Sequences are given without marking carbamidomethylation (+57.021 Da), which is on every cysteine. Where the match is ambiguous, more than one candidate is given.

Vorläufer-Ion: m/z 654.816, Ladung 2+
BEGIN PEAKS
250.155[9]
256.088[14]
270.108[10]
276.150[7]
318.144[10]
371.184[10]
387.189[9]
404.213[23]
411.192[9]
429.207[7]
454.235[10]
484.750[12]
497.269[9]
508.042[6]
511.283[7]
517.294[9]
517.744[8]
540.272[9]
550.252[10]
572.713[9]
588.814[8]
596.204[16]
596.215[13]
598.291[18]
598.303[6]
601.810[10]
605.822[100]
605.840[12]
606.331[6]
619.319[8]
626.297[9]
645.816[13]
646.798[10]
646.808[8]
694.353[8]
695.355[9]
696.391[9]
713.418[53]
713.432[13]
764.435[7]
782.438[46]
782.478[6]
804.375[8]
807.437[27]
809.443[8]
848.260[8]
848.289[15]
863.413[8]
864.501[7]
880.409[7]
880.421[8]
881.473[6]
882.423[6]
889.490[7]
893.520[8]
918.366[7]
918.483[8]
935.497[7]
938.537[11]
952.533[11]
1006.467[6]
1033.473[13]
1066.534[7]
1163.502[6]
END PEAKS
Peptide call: GGDAKS[Phospho]PVLQEK
Chance of being right: 99%
Matched intensity: 49%; Bonds covered: 7 of 11; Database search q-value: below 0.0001; Protein's organism: Homo sapiens; Neutral mass: 1307.617 Da
Explained peaks: parent-H3PO4++ (605.82), y6 (713.42), y7-H3PO4 (782.44), b9-H3PO4 (807.44), y3 (404.21), b6 (596.20), b10 (1033.47), parent-H2O++ (645.82), y3-NH3 (387.19), y4 (517.29), b5-H2O (411.19), y6-NH3 (696.39), y9++ (540.27), y11++ (626.30), y7 (880.42), b8-H3PO4 (694.35), b5 (429.21), y2 (276.15), b10-H3PO4 (935.50)

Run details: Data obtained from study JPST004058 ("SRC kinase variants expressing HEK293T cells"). Sample organism: Homo sapiens. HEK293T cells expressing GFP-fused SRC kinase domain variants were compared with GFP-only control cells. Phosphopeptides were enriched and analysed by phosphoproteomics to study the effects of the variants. Protease for the digest: trypsin.